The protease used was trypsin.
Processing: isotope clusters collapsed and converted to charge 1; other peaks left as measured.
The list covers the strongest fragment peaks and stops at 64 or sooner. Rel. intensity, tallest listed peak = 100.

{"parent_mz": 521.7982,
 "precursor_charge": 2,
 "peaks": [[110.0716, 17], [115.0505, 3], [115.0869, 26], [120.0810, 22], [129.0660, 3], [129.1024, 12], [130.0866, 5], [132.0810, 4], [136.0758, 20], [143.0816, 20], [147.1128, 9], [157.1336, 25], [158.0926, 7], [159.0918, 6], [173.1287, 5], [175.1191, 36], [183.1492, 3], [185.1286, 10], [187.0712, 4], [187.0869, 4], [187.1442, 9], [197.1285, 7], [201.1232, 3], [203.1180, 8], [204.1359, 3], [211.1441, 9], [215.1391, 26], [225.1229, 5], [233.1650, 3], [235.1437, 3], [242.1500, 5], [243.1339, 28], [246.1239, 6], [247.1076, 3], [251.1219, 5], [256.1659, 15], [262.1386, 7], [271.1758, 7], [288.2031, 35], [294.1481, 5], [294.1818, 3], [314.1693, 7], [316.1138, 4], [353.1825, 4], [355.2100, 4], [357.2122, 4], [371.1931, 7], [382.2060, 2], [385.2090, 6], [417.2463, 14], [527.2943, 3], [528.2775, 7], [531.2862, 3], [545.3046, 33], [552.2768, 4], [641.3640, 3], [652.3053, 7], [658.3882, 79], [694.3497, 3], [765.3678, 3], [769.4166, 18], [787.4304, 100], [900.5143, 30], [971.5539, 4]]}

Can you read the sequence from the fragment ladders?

The 2+ precursor ion, m/z 521.7982, has neutral mass 1041.582 Da.

y ladder from the C-terminus, baseline water + proton = 19.018:
y1 175.1191: +156.1013 = R
y2 288.2031: +113.0840 = L/I
y3 417.2463: +129.0432 = E
y4 545.3046: +128.0583 = Q
y5 658.3882: +113.0836 = L/I
y6 787.4304: +129.0422 = E
y7 900.5143: +113.0839 = L/I
y8 971.5539: +71.0396 = A
From: last y ion; to: whole peptide (MH+); difference: 71.04 = A

Stepping through the b ions from the N-terminus, beginning from a proton (1.007):
b2 143.0816: +142.0743 = a gap consistent with A + A
b3 256.1659: +113.0843 = L/I
b4 385.2090: +129.0431 = E

Record: peptide AAIELQELR, matched; mass 1041.582 Da, calculated. The masses do not tell L from I, so that choice is not read from the ladders.

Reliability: 99%
Peak assignments:
ion	m/z
y1	175.1191
y2	288.2031
y3	417.2463
y4	545.3046
y5	658.3882
y6	787.4304
y7	900.5143
y8	971.5539
b2	143.0816
b3	256.1659
b4	385.2090
y1-17	158.0926
y2-17	271.1758
y4-18	527.2943
y4-17	528.2775
y5-17	641.3640
y6-18	769.4166
a2	115.0869
a4	357.2122
int AI-28	157.1336
int AI	185.1286
int IE-28	215.1391
int IE-18	225.1229
int LQ	242.1500
int IE	243.1339
int AIE	314.1693
int ELQ-18	353.1825
int ELQ	371.1931